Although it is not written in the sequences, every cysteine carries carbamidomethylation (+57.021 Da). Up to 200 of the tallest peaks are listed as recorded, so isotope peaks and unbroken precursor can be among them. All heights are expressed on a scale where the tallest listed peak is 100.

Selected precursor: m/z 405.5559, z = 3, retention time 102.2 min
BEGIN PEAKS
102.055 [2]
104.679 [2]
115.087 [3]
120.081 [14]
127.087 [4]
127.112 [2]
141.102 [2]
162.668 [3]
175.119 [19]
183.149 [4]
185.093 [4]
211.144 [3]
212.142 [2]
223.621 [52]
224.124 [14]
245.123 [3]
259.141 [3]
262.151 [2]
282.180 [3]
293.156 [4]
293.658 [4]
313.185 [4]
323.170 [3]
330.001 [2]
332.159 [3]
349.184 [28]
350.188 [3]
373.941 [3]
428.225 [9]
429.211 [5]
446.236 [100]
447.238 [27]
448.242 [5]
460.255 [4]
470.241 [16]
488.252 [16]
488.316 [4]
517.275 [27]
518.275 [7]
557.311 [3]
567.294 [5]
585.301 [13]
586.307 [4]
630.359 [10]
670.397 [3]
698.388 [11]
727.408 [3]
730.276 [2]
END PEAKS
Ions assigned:
175.119,y1 +R
262.151,y2 +S
349.184,y3 +S
446.236,y4 +P
223.621,y4(2+)
517.275,y5 +A
259.141,y5(2+)
630.359,y6 +L
727.408,y7 +P
488.252,b5
585.301,b6 +P
698.388,b7 +L
245.123,y2-NH3
332.159,y3-NH3
428.225,y4-H2O
429.211,y4-NH3
323.170,b4-H2O
470.241,b5-H2O
567.294,b6-H2O
127.087,a2
460.255,a5
557.311,a6
670.397,a7
183.149,int PL-CO
185.093,int PS
211.144,int PL
282.180,int PLA
120.081,imm. F
224.124,y4(2+) M+1
350.188,y3 M+1
447.238,y4 M+1
448.242,y4 M+2
518.275,y5 M+1
586.307,b6 M+1
Proposed peptide: GPSVFPLAPSSR, probability 99%
Mods: none
Chemical formula: C55H87N15O16
Calculated mass: 1213.6455 Da
Precursor mass error: +0.3 ppm
Explained intensity: 91%
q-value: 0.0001
Order taken from the database: G1-F5

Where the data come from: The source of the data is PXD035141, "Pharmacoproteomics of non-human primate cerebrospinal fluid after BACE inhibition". The material is from Macaca mulatta. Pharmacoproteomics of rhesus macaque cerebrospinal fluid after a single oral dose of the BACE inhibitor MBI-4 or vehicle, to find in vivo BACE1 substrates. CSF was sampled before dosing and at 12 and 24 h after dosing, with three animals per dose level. Sample details: material: cerebrospinal fluid. The digesting enzyme was trypsin. Precursors were fragmented using HCD; instrument: Q Exactive.